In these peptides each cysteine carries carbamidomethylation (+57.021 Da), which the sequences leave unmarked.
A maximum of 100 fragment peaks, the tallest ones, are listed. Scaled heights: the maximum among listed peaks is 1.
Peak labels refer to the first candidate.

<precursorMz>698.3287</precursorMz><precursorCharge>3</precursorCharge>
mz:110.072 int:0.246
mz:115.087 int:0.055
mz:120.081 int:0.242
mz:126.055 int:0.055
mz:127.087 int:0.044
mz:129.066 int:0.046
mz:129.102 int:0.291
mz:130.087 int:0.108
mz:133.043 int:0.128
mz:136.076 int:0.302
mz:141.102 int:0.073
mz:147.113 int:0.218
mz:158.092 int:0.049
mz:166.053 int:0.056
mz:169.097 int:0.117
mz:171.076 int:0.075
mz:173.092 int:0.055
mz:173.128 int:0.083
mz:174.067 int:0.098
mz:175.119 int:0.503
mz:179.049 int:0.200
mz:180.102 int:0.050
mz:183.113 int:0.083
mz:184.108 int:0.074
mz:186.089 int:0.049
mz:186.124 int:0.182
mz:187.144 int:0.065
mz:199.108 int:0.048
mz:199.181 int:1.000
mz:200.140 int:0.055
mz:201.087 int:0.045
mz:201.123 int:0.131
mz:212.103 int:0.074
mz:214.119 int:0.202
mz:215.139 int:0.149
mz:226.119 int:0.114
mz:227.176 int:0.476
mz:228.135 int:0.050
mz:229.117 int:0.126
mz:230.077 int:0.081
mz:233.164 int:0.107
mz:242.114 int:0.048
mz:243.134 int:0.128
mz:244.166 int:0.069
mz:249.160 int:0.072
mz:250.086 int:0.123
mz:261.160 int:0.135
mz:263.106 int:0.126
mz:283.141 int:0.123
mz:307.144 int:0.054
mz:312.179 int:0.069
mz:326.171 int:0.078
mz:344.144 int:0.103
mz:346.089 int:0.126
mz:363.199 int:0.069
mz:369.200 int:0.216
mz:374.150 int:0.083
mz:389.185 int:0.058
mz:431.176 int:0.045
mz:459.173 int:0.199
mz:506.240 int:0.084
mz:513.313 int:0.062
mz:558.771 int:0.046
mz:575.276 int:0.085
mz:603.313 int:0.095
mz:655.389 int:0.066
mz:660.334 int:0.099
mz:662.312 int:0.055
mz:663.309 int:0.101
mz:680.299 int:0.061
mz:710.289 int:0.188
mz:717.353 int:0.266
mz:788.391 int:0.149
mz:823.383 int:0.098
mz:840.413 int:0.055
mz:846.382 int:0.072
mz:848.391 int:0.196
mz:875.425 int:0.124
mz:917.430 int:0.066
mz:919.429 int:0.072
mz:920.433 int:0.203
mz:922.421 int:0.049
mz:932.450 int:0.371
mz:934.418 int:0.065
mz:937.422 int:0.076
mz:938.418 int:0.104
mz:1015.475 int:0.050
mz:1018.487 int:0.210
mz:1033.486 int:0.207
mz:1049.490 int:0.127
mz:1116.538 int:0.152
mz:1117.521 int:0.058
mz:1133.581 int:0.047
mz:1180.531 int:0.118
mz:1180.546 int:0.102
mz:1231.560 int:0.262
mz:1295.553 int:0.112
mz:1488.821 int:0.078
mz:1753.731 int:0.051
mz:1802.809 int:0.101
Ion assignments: 175.119 y1+ | 312.179 y2+ | 369.200 y3+ | 603.313 y5+ | 660.334 y6+ | 717.353 y7+ | 788.391 y8+ | 875.425 y9+ | 932.450 y10+ | 1033.486 y11+ | 1180.531 y12+ | 1295.553 y13+ | 1753.731 y17+ | 227.176 b2+ | 158.092 y1-NH3+ | 1015.475 y11-H2O+ | 1116.538 y12-CH4SO+ | 1231.560 y13-CH4SO+ | 1802.809 y18-CH4SO+ | 199.181 a2+ | 186.089 AGG internal | 212.103 GGP internal | 283.141 AGGP internal | 344.144 LDD internal | 346.089 DDD internal | 459.173 LDDD internal | 110.072 immonium H
Match: LLLDDDIDM[Oxidation]TGSAGGPHGHR
Match confidence: firm, 99%
Also possible: none
Mods: oxidation on M9 | Chemical formula: C86H137N27O32S | Monoisotopic mass: 2091.9644 Da | Precursor error: -0.0 ppm | Share of listed intensity explained: 42% | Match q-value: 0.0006 | Organism: Spodoptera frugiperda | Neutral mass: 2091.964 Da | Stretches of unproven order: D4-I7, P16-H17

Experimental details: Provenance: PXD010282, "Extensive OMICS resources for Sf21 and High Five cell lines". The study covers Spodoptera frugiperda and Trichoplusia ni. Experimental condition: strain: Sf21; material: cells; extract: tryptic peptides, high pH reversed-phase prefractionated; method: MaxQuant Andromeda peak list, HCD FTMS. Peptides were generated by digestion with trypsin. The software merged each recognised isotope cluster into one peak at charge 1.